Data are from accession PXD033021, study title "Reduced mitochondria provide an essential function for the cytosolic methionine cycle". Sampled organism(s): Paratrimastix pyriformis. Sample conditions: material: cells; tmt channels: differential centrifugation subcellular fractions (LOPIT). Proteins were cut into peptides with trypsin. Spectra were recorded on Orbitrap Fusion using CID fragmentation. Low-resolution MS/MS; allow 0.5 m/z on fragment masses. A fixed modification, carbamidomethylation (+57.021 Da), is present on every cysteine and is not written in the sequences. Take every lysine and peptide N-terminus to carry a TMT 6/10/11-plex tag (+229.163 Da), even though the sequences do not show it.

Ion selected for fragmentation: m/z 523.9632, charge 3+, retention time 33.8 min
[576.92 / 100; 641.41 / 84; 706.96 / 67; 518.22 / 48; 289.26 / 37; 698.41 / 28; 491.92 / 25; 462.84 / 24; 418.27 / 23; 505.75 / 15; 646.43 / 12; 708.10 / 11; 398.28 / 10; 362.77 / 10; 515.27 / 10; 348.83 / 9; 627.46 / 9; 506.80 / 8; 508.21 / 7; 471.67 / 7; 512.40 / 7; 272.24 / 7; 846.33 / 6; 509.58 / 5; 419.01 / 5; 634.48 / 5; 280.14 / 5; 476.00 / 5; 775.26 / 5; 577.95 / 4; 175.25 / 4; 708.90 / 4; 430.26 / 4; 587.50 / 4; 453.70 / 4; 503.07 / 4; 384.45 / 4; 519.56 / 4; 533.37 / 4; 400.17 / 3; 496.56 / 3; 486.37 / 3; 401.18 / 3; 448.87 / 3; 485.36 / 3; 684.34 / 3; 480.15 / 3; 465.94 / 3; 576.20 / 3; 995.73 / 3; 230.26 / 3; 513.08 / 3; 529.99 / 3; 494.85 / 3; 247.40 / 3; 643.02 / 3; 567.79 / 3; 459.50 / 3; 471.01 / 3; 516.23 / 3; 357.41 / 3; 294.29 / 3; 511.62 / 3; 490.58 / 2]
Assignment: KHAEIDENR, probability 99%
Monoisotopic mass: 1568.8676 Da
Error: +0.1 ppm
Share of listed intensity explained: 59%
Cleavages seen: 8 of 8
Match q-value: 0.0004
Organism: Paratrimastix pyriformis
Order not shown by the fragments: none
Ions assigned: 175.25: y1, 289.26: y2, 418.27: y3, 533.37: y4, 646.43: y5, 846.33: y7, 587.50: b1, 362.77: b2(2+), 398.28: b3(2+), 462.84: b4(2+), 519.56: b5(2+), 576.92: b6(2+), 641.41: b7(2+), 698.41: b8(2+), 272.24: y2-NH3, 515.27: y4-H2O, 518.22: p-H2O(3+), 516.23: y4-H2O M+1